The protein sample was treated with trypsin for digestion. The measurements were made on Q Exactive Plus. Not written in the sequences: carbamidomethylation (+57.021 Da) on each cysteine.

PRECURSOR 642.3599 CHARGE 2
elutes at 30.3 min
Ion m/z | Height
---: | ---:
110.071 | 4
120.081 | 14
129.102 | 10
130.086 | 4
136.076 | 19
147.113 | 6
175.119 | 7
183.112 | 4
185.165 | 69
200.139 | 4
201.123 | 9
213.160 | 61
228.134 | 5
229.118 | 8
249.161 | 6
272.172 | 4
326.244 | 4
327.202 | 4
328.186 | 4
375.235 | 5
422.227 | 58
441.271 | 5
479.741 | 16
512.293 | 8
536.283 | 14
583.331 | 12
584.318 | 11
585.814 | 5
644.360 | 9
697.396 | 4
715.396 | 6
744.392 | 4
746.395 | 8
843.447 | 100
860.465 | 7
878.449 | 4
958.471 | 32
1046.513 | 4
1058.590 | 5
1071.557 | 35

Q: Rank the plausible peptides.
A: LVIDPYAHSLR
Match confidence: firm
Runners-up: -

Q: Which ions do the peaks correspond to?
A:
y1	175.119
y3	375.235
y4	512.293
y5	583.331
y6	746.395
y7	843.447
y7(2+)	422.227
y8	958.471
y8(2+)	479.741
y9	1071.557
y9(2+)	536.283
y10(2+)	585.814
b2	213.160
b3	326.244
b4	441.271
a2	185.165
internal-SL-H2O	183.112
internal-SL	201.123
internal-ID	229.118
internal-VID	328.186
Imm-H	110.071
Imm-Y	136.076

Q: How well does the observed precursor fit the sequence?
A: The calculated m/z is 642.3590, so the error is +1.5 ppm.